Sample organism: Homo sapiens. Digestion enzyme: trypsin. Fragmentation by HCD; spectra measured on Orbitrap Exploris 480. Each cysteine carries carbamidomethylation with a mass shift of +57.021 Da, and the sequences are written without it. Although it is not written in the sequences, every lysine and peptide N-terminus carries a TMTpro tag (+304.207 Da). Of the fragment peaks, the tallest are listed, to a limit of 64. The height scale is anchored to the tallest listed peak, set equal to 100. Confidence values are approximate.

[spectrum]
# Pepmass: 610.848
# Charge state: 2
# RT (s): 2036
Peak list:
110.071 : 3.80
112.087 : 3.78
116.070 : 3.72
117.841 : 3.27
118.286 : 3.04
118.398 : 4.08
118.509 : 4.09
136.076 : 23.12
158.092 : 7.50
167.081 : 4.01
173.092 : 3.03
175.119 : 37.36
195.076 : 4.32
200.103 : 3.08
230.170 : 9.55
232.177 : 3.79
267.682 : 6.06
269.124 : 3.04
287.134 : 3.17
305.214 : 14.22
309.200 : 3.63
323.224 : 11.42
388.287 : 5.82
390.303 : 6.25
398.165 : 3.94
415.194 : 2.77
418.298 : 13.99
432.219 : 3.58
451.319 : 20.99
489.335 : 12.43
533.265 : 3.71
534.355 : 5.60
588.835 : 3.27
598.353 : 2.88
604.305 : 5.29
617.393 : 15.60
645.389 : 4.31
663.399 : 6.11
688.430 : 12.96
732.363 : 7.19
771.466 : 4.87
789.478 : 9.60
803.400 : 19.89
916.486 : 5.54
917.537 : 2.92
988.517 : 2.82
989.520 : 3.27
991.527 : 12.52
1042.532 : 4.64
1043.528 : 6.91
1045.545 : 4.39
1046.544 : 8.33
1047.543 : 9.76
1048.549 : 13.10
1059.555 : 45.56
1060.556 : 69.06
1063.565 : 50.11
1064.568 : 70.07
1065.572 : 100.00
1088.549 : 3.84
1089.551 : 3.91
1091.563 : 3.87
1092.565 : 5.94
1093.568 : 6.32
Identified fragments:
  112.087 imm(R-NH3)
  158.092 y1-NH3
  175.119 y1
  287.134 y2-NH3
  305.214 tag ion
  390.303 a1
  415.194 y3-NH3
  418.298 b1
  432.219 y3
  489.335 b2
  533.265 y4
  604.305 y5
  617.393 b3
  688.430 b4
  732.363 y6
  771.466 b5-H2O
  789.478 b5
  803.400 y7
  917.537 b6
Proposed peptide: LAQATQER
Probability: 99%
PTMs: only the fixed ones
Elemental formula: C45[13C]7H90N14[15N]2O17
Calculated monoisotopic mass: 1219.6845 Da
Intensity explained: 24%
From protein: Structural maintenance of chromosomes protein 3 (SMC3, Q9UQE7)
Location: 365-372